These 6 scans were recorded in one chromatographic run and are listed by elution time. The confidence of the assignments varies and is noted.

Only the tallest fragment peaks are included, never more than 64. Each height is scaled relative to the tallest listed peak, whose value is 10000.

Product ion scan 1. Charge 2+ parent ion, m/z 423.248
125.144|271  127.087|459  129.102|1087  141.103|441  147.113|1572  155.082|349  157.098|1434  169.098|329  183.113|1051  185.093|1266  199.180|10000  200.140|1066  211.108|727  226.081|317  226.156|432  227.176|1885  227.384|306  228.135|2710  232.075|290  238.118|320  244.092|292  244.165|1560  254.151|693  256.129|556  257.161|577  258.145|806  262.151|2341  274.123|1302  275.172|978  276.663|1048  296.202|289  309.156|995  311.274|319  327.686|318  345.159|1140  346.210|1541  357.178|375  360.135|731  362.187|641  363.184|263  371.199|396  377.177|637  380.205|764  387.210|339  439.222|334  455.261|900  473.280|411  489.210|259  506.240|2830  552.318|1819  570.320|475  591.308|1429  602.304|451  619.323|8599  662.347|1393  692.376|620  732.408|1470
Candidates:
1. LILC[Carbamidomethyl]AQK (confidence 98%)
Ion assignments:
ion	m/z
y1-H2O+	129.102
y1+	147.113
a2+	199.180
b2+	227.176
int. C[Carbamidomethyl]A	232.075
y2-H2O+	257.161
y2-NH3+	258.145
int. LC[Carbamidomethyl]	274.123
y2+	275.172
int. LC[Carbamidomethyl]A	345.159
y3+	346.210
int. C[Carbamidomethyl]AQ	360.135
int. ILC[Carbamidomethyl]	387.210
y4-NH3+	489.210
y4+	506.240
y5+	619.323
y6+	732.408

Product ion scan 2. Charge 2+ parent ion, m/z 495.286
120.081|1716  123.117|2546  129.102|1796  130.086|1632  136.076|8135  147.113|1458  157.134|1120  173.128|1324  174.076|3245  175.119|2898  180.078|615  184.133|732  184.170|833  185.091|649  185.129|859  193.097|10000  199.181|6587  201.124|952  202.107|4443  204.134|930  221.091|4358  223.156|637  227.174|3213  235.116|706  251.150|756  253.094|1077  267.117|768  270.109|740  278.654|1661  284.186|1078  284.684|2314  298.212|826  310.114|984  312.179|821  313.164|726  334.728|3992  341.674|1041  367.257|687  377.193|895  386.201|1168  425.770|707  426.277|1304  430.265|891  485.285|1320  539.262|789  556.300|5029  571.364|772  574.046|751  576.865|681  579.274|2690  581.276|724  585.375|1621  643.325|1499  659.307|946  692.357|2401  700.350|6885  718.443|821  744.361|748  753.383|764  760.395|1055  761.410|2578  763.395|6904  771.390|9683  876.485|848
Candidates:
1. LLALSETSR (confidence 80%)
Ion assignments:
ion	m/z
y1+	175.119
a2+	199.181
b2+	227.174
b3+	298.212
y5+	579.274
y6+	692.357
y7+	763.395
y8+	876.485

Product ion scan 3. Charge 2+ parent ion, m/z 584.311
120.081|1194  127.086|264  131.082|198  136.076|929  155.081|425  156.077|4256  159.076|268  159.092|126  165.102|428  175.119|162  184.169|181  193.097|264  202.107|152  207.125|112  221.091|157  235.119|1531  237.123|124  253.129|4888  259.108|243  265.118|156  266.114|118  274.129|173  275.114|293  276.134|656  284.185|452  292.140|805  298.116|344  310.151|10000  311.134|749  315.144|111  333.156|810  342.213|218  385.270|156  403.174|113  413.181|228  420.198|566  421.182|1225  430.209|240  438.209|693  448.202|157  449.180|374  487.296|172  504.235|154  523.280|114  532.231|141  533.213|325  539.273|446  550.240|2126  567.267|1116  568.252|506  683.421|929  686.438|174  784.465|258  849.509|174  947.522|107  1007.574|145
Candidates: no peptide assigned

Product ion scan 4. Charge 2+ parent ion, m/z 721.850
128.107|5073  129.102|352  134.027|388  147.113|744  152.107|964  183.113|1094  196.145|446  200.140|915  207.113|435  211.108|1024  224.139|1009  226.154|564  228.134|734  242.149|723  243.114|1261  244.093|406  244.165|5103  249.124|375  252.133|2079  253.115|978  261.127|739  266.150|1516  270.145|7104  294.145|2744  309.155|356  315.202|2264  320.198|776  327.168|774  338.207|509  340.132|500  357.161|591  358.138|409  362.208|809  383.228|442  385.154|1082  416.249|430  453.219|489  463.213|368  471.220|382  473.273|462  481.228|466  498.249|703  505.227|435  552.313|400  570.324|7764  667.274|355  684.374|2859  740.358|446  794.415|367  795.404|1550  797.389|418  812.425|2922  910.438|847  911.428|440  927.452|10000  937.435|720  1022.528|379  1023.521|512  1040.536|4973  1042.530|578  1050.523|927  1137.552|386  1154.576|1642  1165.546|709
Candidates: not identified

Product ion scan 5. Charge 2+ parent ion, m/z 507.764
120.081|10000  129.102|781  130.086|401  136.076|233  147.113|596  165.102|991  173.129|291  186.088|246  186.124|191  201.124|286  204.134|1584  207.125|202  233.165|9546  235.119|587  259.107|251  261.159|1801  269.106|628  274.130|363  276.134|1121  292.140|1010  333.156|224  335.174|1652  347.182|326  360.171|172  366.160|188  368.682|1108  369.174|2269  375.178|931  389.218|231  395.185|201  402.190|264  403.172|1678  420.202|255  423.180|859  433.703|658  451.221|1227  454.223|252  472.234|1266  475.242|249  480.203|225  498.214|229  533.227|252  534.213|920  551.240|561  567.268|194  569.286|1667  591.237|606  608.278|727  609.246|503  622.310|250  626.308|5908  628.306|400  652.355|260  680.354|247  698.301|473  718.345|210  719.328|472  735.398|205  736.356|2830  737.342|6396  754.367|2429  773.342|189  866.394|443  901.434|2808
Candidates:
1. FLQTTYNK (confidence 35%)
Ion assignments:
ion	m/z
immonium F	120.081
y1-H2O+	129.102
y1-NH3+	130.086
immonium Y	136.076
y1+	147.113
a2+	233.165
b2+	261.159
y6-H2O++	368.682
y6-NH3++	369.174
b3+	389.218
y5+	626.308
b6-NH3+	737.342

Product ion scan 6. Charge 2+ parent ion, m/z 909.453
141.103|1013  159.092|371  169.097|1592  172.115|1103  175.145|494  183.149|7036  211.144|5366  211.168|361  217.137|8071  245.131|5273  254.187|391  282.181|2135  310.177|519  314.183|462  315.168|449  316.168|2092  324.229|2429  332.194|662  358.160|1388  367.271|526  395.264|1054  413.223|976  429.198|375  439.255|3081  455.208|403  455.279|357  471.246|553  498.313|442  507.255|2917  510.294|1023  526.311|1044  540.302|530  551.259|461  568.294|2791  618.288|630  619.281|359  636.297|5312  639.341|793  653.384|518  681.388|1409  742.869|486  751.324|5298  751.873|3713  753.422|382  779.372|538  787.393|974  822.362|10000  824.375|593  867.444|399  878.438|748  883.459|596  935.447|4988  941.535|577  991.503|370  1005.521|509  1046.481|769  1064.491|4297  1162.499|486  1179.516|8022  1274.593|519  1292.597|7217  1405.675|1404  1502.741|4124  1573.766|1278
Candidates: no peptide assigned

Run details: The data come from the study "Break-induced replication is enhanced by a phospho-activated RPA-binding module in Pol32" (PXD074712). The study covers Escherichia coli and Saccharomyces cerevisiae. Recorded for this sample: material: recombinant Trx-Pol32 RBM (aa 248-264) fusion protein expressed in E. coli; treatment: in vitro kinase reaction with TAP-tagged Cdc7. The proteins underwent trypsin digestion. Peptides were fragmented with HCD and the spectra were recorded on Orbitrap Exploris 480.